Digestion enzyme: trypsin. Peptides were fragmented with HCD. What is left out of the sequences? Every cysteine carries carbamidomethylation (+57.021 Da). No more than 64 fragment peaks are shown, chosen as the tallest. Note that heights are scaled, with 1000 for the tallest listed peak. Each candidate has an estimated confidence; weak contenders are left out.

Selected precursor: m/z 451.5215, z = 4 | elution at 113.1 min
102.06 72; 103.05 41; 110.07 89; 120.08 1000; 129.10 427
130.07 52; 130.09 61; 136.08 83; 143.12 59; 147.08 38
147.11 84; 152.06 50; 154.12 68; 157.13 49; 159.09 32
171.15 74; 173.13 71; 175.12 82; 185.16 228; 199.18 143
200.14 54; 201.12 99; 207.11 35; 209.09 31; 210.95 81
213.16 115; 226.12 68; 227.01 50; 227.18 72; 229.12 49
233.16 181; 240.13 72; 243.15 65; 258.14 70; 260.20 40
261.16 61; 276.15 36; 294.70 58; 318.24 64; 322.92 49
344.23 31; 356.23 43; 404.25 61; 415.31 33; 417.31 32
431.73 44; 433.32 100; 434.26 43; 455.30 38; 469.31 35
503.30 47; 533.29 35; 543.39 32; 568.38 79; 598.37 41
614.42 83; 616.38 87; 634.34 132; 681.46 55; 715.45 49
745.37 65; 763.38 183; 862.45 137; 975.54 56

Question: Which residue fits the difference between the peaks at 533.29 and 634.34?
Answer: The residue matching the gap of 101.05 is threonine (T), residue mass 101.05.

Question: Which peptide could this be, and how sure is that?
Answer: FLNKLVILVETEKEK
Est. probability: 0.99

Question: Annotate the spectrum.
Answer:
ion	m/z
imm(E)	102.06
imm(F)	120.08
y1-H2O	129.10
y1-NH3	130.09
y1	147.11
int. LV-CO	185.16
int. IL-CO	199.18
int. VE-CO	201.12
int. LV	213.16
int. IL	227.18
int. VE	229.12
a2	233.16
b2-H2O	243.15
y2-H2O	258.14
b2	261.16
y2	276.15
int. LNK	356.23
y3	404.25
y7++	431.73
y11+++	434.26
int. NKLV	455.30
int. LNKL	469.31
b4	503.30
y4	533.29
b5-H2O	598.37
b5	616.38
y5	634.34
b6	715.45
y6-H2O	745.37
y6	763.38
y7	862.45
y8	975.54

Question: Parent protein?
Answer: Phosphatidylinositol 3,4,5-trisphosphate 5-phosphatase 1 (INPP5D, Q92835), residues 353 to 367.

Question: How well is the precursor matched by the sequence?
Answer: We calculate m/z 451.5211, so the error is +0.9 ppm.

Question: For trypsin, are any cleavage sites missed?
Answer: 2 found, after K4 and K13.